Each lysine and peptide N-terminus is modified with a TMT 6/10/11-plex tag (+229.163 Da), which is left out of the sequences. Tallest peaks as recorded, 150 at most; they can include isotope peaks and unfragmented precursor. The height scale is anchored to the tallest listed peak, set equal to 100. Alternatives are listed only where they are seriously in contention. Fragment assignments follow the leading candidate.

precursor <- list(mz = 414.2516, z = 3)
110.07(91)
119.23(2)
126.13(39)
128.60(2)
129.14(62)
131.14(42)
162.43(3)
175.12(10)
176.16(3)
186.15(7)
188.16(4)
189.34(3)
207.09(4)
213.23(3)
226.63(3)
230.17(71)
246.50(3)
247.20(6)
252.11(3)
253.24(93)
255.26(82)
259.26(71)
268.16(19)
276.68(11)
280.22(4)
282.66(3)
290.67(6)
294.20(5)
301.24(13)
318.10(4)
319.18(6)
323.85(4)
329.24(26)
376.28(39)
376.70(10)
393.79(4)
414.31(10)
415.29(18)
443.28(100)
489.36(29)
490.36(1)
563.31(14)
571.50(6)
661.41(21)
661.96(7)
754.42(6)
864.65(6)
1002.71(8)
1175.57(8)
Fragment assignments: 376.28 y1 +K, 489.36 y2 +L, 661.41 y4 +GD, 329.24 b1 +V, 443.28 b2 +N, 290.67 b3++ +H, 319.18 b4++ +G, 376.70 b5++ +D, 563.31 b3-NH3, 301.24 a1, 252.11 int NH, 110.07 immonium H, 230.17 whole tag, 126.13 reporter, 129.14 reporter, 131.14 reporter, 490.36 y2 13C
Peptide candidates:
* VNHGDLK (confident)
Monoisotopic mass: 1239.7341 Da; Share of listed intensity explained: 57%; Backbone bonds with an ion: 6 of 6; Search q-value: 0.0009; Protein match: Dehydrin (KIW84_011009, A0A9D4YMF5); Measured neutral mass: 1239.733 Da

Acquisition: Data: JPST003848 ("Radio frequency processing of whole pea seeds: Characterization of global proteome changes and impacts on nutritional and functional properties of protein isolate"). Sample from Lathyrus oleraceus subsp. oleraceus. Experimental condition: material: seed protein isolate. Proteolysis was carried out with trypsin. Run on Q Exactive.